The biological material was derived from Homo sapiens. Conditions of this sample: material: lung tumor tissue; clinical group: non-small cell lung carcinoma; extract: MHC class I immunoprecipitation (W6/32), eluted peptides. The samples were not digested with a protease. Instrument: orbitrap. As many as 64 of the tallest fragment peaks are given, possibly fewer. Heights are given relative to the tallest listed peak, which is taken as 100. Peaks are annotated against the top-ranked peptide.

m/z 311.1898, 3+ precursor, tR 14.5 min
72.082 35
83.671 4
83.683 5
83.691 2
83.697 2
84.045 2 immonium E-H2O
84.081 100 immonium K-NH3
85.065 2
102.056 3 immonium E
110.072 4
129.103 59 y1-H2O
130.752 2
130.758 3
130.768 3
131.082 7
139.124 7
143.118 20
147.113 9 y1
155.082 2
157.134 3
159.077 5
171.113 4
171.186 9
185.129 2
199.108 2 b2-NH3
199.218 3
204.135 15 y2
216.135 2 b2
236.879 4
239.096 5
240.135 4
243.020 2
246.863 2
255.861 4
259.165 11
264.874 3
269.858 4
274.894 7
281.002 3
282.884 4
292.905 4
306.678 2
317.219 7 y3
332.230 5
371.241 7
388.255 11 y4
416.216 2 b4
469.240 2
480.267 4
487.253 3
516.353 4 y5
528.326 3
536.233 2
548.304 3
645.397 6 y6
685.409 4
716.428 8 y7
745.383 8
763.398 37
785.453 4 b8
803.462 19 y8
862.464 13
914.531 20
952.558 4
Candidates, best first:
1. KSAEKALGK: 99%
Modifications: none | Chemical formula: C40H74N12O13 | Explained intensity: 46% | Bond coverage: 8 of 8 | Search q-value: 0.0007 | From protein: Replication termination factor 2 (RTF2, Q9BY42) | Position in protein: 69-77 | Species: Homo sapiens | Neutral mass: 930.548 Da | Order not shown by the fragments: none